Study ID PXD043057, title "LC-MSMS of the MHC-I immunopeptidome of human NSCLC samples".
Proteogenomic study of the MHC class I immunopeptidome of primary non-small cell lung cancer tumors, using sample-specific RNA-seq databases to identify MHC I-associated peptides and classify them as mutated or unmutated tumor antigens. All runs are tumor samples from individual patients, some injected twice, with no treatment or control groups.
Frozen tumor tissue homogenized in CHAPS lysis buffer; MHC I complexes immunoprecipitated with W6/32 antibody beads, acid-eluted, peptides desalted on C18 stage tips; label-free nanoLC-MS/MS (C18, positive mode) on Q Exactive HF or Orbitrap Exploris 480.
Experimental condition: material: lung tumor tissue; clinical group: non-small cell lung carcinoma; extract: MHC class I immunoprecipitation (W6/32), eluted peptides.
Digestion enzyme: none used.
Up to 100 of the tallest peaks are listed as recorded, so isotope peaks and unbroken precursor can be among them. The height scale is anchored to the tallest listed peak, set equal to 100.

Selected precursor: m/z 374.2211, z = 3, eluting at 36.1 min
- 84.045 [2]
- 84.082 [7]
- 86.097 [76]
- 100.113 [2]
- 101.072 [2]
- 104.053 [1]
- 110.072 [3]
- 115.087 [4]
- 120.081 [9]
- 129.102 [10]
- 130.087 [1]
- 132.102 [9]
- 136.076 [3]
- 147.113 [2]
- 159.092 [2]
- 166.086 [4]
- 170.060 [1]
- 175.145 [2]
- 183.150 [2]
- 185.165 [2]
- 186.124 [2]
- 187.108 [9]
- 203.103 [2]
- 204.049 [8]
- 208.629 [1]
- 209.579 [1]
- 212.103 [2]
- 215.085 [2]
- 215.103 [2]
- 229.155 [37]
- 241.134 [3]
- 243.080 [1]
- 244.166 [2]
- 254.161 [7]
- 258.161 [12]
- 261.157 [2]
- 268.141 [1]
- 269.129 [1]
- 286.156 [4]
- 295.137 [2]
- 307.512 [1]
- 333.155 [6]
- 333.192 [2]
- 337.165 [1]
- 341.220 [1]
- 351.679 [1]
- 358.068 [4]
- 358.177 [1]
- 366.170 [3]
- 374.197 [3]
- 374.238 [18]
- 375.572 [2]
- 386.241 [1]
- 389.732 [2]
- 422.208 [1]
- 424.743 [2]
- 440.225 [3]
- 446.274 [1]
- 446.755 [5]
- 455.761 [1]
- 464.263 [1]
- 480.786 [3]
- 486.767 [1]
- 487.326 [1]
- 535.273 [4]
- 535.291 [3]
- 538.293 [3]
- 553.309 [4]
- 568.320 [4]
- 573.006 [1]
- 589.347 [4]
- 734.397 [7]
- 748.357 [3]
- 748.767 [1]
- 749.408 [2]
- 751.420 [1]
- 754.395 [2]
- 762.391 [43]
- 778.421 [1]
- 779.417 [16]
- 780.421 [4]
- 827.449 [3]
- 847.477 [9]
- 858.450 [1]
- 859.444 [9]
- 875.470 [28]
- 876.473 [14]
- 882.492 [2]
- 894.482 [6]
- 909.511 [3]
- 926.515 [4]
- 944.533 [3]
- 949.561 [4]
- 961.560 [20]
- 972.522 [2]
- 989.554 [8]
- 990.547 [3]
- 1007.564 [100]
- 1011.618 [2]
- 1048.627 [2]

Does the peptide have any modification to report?
None to report.

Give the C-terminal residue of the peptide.
L/I, leucine or isoleucine.

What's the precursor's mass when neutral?
Multiplying (m/z − 1.00728) by 3 gives a neutral mass of 1119.641 Da.

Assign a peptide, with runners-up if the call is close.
{"LPRGEKPNPL": "99%"}

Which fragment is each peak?
y9	1007.56
imm L/I	86.10
y2	229.16
b8-NH3	875.47
a9	961.56
b8-NH3 isotope	876.47
y1	132.10
b9	989.55
imm K-NH3	84.08
int(PR)	254.16
b8++	446.76
int(PRGEK)	568.32
b5	553.31
int(PRGE)	440.23
int(PN)	212.10
b9-NH3	972.52
imm E-H2O	84.05
a2	183.15
b7++	389.73
b9-NH3++	486.77
y8++	455.76

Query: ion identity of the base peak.
The peak at m/z 1007.564 is assigned to y9, which represents the last 9 residues (PRGEKPNPL), charge 1+.